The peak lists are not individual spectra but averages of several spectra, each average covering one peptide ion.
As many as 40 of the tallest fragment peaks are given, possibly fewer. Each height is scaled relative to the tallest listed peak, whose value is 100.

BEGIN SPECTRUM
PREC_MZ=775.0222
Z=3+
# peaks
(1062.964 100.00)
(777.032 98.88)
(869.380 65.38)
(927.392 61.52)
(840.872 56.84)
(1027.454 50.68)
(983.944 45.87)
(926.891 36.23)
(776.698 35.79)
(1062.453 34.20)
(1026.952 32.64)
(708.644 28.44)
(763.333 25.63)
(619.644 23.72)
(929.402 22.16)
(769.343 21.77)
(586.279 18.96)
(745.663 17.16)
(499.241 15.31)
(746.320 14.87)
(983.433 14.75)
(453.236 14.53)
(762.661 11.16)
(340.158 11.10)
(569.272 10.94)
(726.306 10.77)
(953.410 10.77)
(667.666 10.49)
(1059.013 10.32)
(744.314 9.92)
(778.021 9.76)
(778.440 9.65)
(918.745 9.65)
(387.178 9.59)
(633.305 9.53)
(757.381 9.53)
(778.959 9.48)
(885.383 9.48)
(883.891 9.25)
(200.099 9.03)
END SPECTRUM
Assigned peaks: b2 = 200.10; b4-H2O = 340.16; int(ASLD) = 387.18; b5-H2O = 453.24; b6 = 586.28; y6 = 633.31; y20^3+ = 708.64; precursor-NH3^3+ = 769.34; y15^2+ = 840.87; y16^2+ = 869.38; y8 = 885.38; y17^2+ = 926.89; y17^2+ isotope = 927.39; y18^2+ = 983.43; y19^2+ = 1026.95; y19^2+ isotope = 1027.45; y20^2+ = 1062.45
Sequence: AQASLDGPPSTFEHHDC[+57.0215]GAGLR, probability 90%
PTMs: carbamidomethylation on C17; Theoretical neutral mass: 2322.0447 Da; Matched intensity: 48%; Backbone bonds with an ion: 8 of 21; Residues whose order the peaks leave open: A1-Q2, P8-H14, H15-D16, C17-R22

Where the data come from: The sample was sourced from Zea mays. Note that fragmentation was by CID.